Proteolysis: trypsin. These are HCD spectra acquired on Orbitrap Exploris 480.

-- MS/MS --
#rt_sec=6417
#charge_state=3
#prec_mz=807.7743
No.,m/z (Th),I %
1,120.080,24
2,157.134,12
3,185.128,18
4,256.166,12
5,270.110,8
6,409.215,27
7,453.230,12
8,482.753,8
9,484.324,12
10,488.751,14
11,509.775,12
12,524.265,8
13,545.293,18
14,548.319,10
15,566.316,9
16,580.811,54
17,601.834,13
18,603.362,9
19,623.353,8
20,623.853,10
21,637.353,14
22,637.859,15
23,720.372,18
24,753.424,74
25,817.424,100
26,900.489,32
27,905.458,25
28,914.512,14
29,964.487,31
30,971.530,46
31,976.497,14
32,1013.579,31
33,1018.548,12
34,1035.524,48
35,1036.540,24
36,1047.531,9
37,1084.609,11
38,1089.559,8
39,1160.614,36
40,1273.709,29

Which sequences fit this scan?
1) LAAPIHPDVVM(+15.99)LIAFPGDILM(+15.99)R, 99%

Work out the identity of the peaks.
548.319 is y4 | 720.372 is y6 | 817.424 is y7 | 409.215 is y7 2+ | 964.487 is y8 | 482.753 is y8 2+ | 1035.524 is y9 | 185.128 is b2 | 256.166 is b3 | 603.362 is b6 | 914.512 is b9 | 1013.579 is b10 | 1160.614 is b11 | 580.811 is b11 2+ | 1273.709 is b12 | 637.353 is b12 2+ | 484.324 is y4-CH4SO | 753.424 is y7-CH4SO | 900.489 is y8-CH4SO | 971.530 is y9-CH4SO | 1084.609 is y10-CH4SO | 157.134 is a2 | 270.110 is PGD internal | 120.080 is imm(F) | 637.859 is b12 2+ isotope